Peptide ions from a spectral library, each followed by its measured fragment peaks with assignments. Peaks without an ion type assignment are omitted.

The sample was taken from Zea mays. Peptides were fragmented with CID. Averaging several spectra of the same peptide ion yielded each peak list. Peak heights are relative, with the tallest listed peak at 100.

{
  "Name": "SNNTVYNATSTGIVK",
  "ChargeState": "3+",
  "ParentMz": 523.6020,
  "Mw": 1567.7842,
  "peak_list": [[246.178, 8, "y2"], [399.154, 21, "b4-H2O"], [416.280, 14, "y4"], [417.165, 23, "b4"], [488.239, 13, "a5"], [498.220, 31, "b5-H2O"], [499.216, 16, "b5-H2O+i"], [516.233, 18, "b5"], [517.325, 22, "y5"], [518.268, 9, "y10-H2O^2"], [586.350, 12, "y6-H2O"], [604.357, 100, "y6"], [661.281, 12, "b6-H2O"], [662.274, 19, "b6-NH3"], [679.295, 16, "b6"], [687.397, 9, "y7-H2O"], [705.403, 90, "y7"], [758.428, 11, "y8-H2O"], [776.309, 14, "b7-NH3"], [776.439, 48, "y8"], [793.333, 14, "b7"], [864.374, 10, "b8"], [872.471, 11, "y9-H2O"], [873.456, 9, "y9-NH3"], [890.483, 30, "y9"], [1035.528, 9, "y10-H2O"], [1053.542, 8, "y10"]]
}
Estimated probability: 0.99

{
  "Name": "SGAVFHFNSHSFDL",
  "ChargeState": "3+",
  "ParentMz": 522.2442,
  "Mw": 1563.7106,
  "peak_list": [[216.091, 28, "b3"], [263.097, 54, "internal FD"], [455.231, 57, "internal AVFH"], [534.237, 36, "b10-NH3^2"], [552.235, 40, "y9^2"], [625.774, 58, "y10^2"], [675.302, 87, "y11^2"], [710.822, 78, "y12^2"], [717.302, 85, "b13^2"], [730.328, 33, "y13-H2O^2"], [739.333, 75, "y13^2"], [819.357, 41, "y7"], [930.405, 25, "b9-NH3"], [966.415, 100, "y8"]]
}
Estimated probability: 0.99

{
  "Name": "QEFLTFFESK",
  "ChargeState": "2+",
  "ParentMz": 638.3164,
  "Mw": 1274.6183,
  "peak_list": [[230.110, 5, "a2"], [234.141, 8, "y2"], [240.092, 5, "b2-H2O"], [241.077, 3, "b2-NH3"], [258.104, 8, "b2"], [345.172, 8, "y3-H2O"], [363.181, 9, "y3"], [387.159, 7, "b3-H2O"], [388.143, 16, "b3-NH3"], [396.185, 3, "internal TFF"], [405.170, 12, "b3"], [500.241, 7, "b4-H2O"], [501.228, 7, "b4-NH3"], [510.248, 32, "y4"], [525.227, 5, "internal TFFE"], [601.287, 6, "b5-H2O"], [602.273, 15, "b5-NH3"], [629.302, 88, "p-H2O^2"], [657.315, 53, "y5"], [740.350, 6, "y6-H2O"], [748.357, 10, "b6-H2O"], [758.362, 100, "y6"], [853.435, 4, "y7-H2O"], [871.445, 43, "y7"], [895.422, 6, "b7-H2O"], [1000.501, 4, "y8-H2O"], [1018.512, 43, "y8"], [1024.463, 8, "b8-H2O"], [1111.496, 3, "b9-H2O"], [1147.551, 9, "y9"]]
}
Estimated probability: 0.99